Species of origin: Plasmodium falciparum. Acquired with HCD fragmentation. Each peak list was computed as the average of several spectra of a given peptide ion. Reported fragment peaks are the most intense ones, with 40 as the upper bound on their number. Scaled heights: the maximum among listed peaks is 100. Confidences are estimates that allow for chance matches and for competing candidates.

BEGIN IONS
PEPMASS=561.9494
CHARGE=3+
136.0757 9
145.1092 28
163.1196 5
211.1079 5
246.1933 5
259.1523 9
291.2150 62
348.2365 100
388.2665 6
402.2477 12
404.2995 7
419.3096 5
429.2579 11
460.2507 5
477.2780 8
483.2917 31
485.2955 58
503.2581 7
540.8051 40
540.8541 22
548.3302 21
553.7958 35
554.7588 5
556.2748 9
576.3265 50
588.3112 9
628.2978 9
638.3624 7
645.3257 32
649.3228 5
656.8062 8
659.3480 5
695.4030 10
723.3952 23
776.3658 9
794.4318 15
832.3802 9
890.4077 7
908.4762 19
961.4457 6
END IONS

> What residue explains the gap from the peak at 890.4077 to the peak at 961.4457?
Observed 71.0380, residue mass 71.0371, matched to alanine (A).

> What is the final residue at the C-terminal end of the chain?
Residue: lysine (K).

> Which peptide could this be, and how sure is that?
* (+144.10)-NIGFFANMC(+57.02)HGK(+144.10)	very high

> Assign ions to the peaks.
348.2365 [y2] | 291.2150 [y1] | 485.2955 [y3] | 576.3265 [b4] | 645.3257 [y4] | 145.1092 [tag ion] | 723.3952 [b5] | 548.3302 [a4] | 908.4762 [b7] | 794.4318 [b6] | 429.2579 [b3] | 695.4030 [a5] | 776.3658 [y5] | 628.2978 [y9(2+)] | 259.1523 [b1] | 556.2748 [prec-NH3(3+)] | 656.8062 [y10(2+)] | 890.4077 [y6] | 961.4457 [y7] | 554.7588 [y8(2+)]

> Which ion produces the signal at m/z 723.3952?
Ion b5 is the peak at m/z 723.3952: the first 5 residues (NIGFF), charge 1+.